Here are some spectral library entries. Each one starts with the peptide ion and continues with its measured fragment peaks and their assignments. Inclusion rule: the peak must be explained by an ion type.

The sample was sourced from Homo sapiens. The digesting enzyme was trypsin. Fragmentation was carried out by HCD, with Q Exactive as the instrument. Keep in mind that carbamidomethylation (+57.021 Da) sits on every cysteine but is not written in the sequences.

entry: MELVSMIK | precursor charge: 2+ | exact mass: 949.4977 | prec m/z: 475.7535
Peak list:
129.102; 48 = y1-H2O,
130.086; 40 = y1-NH3,
147.112; 67 = y1,
233.095; 72 = a2,
260.196; 25 = y2,
261.090; 100 = b2,
280.165; 9 = y5-H2O++,
374.173; 20 = b3,
478.267; 42 = y4,
577.334; 30 = y5,
690.420; 98 = y6,
819.456; 43 = y7
Probability: 0.99

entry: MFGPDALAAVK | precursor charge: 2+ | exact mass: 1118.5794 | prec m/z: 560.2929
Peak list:
120.080; 56 = immonium F,
127.086; 10 = int. GP-CO,
129.102; 24 = y1-H2O,
130.086; 12 = y1-NH3,
147.112; 22 = y1,
155.081; 5 = int. GP,
157.133; 4 = int. AL-CO,
177.102; 4 = int. FG-CO,
185.090; 3 = int. PD-CO,
185.127; 4 = int. AL,
205.097; 3 = int. FG,
213.086; 10 = int. PD,
246.180; 5 = y2,
251.121; 99 = a2,
256.165; 5 = int. ALA,
270.108; 9 = int. GPD,
279.115; 36 = b2,
284.124; 8 = int. PDA,
317.217; 8 = y3,
336.137; 12 = b3,
341.143; 6 = int. GPDA,
388.254; 9 = y4,
392.730; 17 = y8++,
421.241; 17 = y9++,
468.243; 3 = int. PDALA,
494.776; 14 = y10++,
501.338; 6 = y5,
539.282; 4 = int. PDALAA,
551.292; 9 = parent-H2O++,
572.372; 8 = y6,
687.401; 11 = y7,
784.454; 20 = y8,
841.475; 100 = y9,
988.541; 18 = y10
Probability: 0.99

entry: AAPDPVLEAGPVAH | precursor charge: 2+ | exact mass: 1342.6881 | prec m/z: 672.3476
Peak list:
110.071; 39 = immonium H,
115.086; 21 = a2,
143.081; 8 = b2,
156.076; 37 = y1,
209.103; 5 = y2-H2O,
226.119; 14 = int. AGP,
227.111; 20 = y2,
240.134; 5 = b3,
310.210; 8 = int. PVL,
314.172; 6 = int. LEA,
355.163; 7 = b4,
423.236; 8 = y4,
480.255; 15 = y5,
495.271; 25 = y10++,
551.291; 17 = b6,
601.312; 100 = y12++,
664.360; 6 = b7,
680.328; 12 = y7,
793.418; 27 = b8,
989.536; 28 = y10
Probability: 0.99